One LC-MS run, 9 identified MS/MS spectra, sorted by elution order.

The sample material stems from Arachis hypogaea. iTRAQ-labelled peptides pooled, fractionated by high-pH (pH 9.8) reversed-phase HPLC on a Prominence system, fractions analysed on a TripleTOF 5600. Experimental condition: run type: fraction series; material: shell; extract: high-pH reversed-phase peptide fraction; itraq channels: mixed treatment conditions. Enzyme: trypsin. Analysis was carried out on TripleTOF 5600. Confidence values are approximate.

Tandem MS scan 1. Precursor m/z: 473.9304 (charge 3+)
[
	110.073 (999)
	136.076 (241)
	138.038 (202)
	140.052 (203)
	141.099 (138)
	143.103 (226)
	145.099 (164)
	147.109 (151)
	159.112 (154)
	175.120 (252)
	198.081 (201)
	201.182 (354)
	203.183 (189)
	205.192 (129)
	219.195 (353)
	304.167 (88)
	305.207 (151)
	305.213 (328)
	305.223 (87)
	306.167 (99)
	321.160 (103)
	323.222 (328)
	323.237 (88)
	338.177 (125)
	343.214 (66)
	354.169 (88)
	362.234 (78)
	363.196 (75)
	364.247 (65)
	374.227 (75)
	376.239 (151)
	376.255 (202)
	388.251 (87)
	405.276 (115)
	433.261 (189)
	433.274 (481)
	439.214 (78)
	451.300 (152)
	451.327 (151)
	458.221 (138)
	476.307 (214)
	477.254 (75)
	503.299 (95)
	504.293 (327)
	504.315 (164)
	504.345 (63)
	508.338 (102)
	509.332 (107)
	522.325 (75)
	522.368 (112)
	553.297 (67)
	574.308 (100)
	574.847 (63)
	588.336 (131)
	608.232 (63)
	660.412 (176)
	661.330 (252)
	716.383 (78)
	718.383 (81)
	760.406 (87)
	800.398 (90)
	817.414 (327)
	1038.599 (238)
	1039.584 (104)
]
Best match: [+304.2054]-AGAVGVSVHYR
Certainty: 99%
Alternatives: none
Backbone bonds with an ion: 8 of 10
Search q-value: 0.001
Residues whose order the peaks leave open: V4-G5, V8-H9
Peak labels: 110.07: imm H, 136.08: imm Y, 175.12: y_1, 305.21: cleaved tag, 321.16: y_2-NH3, 338.18: y_2, 376.26: b_1, 405.28: a_2, 433.27: b_2, 458.22: y_3-NH3, 476.31: a_3, 504.32: b_3, 574.31: y_4, 661.33: y_5, 760.41: y_6, 800.40: y_7-NH3

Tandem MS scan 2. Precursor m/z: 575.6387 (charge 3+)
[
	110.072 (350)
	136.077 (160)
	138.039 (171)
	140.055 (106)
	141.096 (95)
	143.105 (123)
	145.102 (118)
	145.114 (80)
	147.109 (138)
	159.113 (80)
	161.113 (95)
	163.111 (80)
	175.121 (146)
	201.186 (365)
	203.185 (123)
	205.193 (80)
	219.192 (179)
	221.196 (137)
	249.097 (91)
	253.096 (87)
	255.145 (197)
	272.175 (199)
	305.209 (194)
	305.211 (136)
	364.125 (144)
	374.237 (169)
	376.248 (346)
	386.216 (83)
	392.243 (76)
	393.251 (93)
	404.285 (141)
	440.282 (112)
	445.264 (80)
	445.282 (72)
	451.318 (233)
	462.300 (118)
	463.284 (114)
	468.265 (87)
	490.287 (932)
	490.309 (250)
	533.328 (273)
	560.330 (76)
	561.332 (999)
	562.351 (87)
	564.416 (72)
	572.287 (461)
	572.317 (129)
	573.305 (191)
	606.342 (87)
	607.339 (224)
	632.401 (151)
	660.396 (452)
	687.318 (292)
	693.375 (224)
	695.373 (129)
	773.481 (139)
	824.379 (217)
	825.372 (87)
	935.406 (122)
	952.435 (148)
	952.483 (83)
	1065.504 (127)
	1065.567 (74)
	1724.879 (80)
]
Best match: [+304.2054]-ANAVIQHDWNPR
Certainty: 99%
Alternatives: none
Backbone bonds with an ion: 11 of 11
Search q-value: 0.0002
Organism: Arachis hypogaea
Residues whose order the peaks leave open: none
Peak labels: 110.07: imm H, 175.12: y_1, 255.15: y_2-NH3, 272.18: y_2, 305.21: cleaved tag, 376.25: b_1, 386.22: y_3, 462.30: a_2, 490.29: b_2, 533.33: a_3, 561.33: b_3, 572.29: y_4, 632.40: a_4, 660.40: b_4, 687.32: y_5, 773.48: b_5, 824.38: y_6, 935.41: y_7-NH3, 952.44: y_7, 1065.50: y_8

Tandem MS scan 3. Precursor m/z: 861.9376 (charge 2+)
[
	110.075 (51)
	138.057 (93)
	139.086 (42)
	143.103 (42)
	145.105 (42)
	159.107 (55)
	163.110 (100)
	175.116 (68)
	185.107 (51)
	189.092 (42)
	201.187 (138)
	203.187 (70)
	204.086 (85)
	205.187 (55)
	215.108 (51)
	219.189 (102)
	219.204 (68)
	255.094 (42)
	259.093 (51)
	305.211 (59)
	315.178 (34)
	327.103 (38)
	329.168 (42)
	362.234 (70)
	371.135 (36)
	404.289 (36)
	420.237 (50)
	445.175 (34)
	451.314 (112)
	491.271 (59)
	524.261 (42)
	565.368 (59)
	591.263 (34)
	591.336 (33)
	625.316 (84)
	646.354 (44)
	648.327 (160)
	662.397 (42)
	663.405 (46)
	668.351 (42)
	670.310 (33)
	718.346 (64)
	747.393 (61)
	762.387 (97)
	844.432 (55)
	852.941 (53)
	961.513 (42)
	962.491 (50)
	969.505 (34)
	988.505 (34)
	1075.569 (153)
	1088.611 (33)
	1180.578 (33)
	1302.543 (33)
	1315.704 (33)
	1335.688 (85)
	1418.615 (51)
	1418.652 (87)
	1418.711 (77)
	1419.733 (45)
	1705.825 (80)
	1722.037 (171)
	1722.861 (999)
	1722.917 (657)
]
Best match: [+304.2054]-GGNDITVHWYTR
Certainty: 90%
Alternatives: none
Backbone bonds with an ion: 6 of 11
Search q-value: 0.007
Residues whose order the peaks leave open: G2-D4, T6-V7, W9-T11
Peak labels: 175.12: y_1, 305.21: cleaved tag, 362.23: b_1, 625.32: y_4, 648.33: b_4, 844.43: b_6-H2O, 852.94: prec-H2O 2+, 961.51: b_7, 962.49: y_7, 1075.57: y_8

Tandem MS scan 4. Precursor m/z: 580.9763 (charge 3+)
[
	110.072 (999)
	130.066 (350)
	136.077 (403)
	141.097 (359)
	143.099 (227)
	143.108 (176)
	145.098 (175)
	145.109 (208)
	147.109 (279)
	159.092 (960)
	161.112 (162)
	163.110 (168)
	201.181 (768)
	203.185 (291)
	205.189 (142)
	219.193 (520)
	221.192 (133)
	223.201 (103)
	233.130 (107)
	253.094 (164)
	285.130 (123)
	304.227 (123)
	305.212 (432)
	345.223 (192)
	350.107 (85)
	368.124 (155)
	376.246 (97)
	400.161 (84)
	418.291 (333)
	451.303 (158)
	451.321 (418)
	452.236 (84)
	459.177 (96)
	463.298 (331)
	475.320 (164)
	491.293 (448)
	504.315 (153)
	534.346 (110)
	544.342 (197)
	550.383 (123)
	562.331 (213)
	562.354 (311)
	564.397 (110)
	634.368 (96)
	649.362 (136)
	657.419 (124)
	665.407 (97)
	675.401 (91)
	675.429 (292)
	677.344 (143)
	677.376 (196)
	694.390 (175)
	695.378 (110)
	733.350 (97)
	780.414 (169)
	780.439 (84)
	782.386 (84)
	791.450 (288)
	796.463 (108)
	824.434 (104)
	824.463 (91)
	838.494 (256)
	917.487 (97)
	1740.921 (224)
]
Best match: [+304.2054]-WWFHDDK[+304.2054]V
Certainty: 99%
Alternatives: none
Backbone bonds with an ion: 6 of 7
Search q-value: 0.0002
Organism: Arachis hypogaea
Residues whose order the peaks leave open: K7-V8
Peak labels: 110.07: imm H, 159.09: imm W, 305.21: cleaved tag, 400.16: internal FHD, 463.30: a_1, 491.29: b_1, 550.38: y_2, 649.36: a_2, 665.41: y_3, 677.38: b_2, 780.44: y_4, 824.43: b_3, 917.49: y_5, 1740.92: prec

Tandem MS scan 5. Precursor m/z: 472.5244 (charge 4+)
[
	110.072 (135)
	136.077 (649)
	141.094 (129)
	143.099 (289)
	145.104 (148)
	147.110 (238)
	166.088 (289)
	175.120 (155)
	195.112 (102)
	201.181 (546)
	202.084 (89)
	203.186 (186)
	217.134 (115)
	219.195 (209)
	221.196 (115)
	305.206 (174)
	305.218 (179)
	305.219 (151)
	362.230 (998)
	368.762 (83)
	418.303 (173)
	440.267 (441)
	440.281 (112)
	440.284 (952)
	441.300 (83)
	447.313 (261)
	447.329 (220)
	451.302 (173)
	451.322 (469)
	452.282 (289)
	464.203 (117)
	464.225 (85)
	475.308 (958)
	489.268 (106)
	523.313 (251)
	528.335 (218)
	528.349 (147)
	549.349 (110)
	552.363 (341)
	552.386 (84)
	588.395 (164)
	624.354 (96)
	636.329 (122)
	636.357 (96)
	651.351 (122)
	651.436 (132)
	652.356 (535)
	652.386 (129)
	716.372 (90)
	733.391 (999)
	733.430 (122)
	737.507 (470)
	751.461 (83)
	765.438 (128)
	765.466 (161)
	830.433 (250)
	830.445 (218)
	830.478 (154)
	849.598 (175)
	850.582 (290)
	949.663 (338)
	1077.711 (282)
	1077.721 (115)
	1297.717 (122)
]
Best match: [+304.2054]-K[+304.2054]LVQPPEGTYF
Certainty: 90%
Alternatives: none
Backbone bonds with an ion: 5 of 10
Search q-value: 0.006
Organism: Arachis hypogaea
Residues whose order the peaks leave open: P5-Y10
Peak labels: 136.08: imm Y, 166.09: y_1, 737.51: b_1, 850.58: b_2, 949.66: b_3, 1077.72: b_4

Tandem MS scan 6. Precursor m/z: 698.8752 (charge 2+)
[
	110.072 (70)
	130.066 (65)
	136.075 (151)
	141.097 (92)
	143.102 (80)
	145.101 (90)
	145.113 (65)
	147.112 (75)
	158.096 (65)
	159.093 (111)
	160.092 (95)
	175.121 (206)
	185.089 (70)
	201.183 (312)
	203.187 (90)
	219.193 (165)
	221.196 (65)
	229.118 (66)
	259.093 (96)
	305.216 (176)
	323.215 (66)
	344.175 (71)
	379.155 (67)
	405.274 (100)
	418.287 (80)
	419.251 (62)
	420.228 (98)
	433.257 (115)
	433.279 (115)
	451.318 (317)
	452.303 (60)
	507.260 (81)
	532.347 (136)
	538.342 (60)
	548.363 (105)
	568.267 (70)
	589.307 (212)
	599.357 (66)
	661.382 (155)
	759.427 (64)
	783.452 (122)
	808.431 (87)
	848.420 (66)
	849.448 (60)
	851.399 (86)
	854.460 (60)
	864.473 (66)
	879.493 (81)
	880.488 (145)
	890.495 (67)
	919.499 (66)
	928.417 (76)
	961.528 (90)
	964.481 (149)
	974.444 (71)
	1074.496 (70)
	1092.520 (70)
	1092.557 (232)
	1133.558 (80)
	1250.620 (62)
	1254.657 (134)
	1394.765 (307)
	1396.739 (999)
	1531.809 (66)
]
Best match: [+304.2054]-QIFDEVWR
Certainty: 90%
Alternatives: none
Backbone bonds with an ion: 4 of 7
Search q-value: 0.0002
Residues whose order the peaks leave open: F3-D4, E5-W7
Peak labels: 159.09: imm W, 175.12: y_1, 344.18: y_2-NH3, 405.27: a_1, 433.28: b_1, 589.31: y_4, 851.40: y_6, 919.50: b_5-H2O, 964.48: y_7, 1396.74: prec

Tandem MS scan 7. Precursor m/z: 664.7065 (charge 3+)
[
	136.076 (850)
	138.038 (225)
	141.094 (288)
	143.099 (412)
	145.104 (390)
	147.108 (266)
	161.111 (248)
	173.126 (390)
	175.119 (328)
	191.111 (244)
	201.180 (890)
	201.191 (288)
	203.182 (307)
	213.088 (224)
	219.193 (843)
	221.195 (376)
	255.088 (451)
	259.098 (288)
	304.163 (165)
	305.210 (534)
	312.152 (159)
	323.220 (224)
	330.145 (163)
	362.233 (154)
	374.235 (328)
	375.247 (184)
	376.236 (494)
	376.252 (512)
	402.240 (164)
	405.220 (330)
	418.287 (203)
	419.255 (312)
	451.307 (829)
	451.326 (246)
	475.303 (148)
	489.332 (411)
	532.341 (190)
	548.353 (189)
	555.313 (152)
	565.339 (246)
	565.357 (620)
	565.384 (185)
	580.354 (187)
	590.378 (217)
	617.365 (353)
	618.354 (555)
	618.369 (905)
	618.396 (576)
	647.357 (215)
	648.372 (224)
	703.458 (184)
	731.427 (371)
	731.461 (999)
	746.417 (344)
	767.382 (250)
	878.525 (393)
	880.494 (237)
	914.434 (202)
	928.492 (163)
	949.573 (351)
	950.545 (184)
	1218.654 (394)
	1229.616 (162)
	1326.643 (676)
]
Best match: [+304.2054]-AIELFAYDTVNK[+304.2054]
Certainty: 99%
Alternatives: none
Backbone bonds with an ion: 9 of 11
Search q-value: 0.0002
Residues whose order the peaks leave open: D8-V10
Peak labels: 136.08: imm Y, 305.21: cleaved tag, 374.24: y_4-H2O 2+, 376.25: b_1, 451.33: y_1, 489.33: b_2, 565.36: y_2, 590.38: a_3, 618.37: b_3, 731.46: b_4, 878.53: b_5, 880.49: y_5, 949.57: b_6

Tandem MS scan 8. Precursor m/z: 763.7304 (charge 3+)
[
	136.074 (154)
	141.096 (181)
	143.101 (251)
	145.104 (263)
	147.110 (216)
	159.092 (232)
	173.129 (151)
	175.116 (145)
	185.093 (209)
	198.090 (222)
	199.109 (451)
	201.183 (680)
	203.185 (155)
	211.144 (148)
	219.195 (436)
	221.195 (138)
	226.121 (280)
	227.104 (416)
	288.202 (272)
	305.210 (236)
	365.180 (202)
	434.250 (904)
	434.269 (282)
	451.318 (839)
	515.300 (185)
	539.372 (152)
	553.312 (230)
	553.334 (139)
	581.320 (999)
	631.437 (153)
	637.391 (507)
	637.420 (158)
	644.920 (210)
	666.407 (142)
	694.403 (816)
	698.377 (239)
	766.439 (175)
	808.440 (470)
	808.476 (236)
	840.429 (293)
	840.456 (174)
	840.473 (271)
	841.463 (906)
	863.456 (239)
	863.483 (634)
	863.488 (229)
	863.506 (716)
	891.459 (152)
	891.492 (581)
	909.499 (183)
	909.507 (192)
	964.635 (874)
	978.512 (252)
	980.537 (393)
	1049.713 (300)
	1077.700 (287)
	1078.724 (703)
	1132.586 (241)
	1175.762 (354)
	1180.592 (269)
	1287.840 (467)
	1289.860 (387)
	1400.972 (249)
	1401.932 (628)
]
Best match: [+304.2054]-EFINTAMSIDPEWK[+304.2054]
Certainty: 99%
Alternatives: none
Backbone bonds with an ion: 11 of 13
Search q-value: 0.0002
Residues whose order the peaks leave open: M7-I9
Peak labels: 159.09: imm W, 305.21: cleaved tag, 434.25: b_1, 451.32: y_1, 553.33: a_2, 581.32: b_2, 637.39: y_2, 666.41: a_3, 694.40: b_3, 766.44: y_3, 808.44: b_4, 863.49: y_4, 891.49: b_5-H2O, 909.50: b_5, 978.51: y_5, 980.54: b_6, 1180.59: b_8-H2O

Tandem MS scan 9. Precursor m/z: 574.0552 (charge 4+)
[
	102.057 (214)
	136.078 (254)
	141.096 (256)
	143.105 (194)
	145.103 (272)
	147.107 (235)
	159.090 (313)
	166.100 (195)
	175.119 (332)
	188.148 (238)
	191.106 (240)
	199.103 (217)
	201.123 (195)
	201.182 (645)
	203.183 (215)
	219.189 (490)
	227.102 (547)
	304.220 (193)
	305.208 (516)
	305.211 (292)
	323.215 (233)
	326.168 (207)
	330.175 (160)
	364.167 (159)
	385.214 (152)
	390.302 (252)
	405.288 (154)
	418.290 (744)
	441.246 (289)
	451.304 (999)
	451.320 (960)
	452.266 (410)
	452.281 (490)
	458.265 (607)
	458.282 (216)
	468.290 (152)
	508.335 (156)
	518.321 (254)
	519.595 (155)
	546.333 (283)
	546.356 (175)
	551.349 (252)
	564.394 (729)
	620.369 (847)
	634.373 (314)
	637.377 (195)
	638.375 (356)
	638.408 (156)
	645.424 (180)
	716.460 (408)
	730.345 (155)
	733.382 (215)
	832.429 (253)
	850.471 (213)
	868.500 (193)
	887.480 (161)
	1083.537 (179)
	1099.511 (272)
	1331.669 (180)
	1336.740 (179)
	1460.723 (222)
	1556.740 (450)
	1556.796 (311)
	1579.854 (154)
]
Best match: [+304.2054]-FVSVPEVMEEIRDPVSR
Certainty: 90%
Alternatives: none
Backbone bonds with an ion: 6 of 16
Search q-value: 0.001
Residues whose order the peaks leave open: P5-D13, P14-S16
Peak labels: 175.12: y_1, 305.21: cleaved tag, 441.25: y_4-NH3, 452.28: b_1, 458.27: y_4, 519.60: y_13 3+, 551.35: b_2, 620.37: b_3-H2O, 638.38: b_3, 1083.54: y_9-NH3, 1556.80: y_13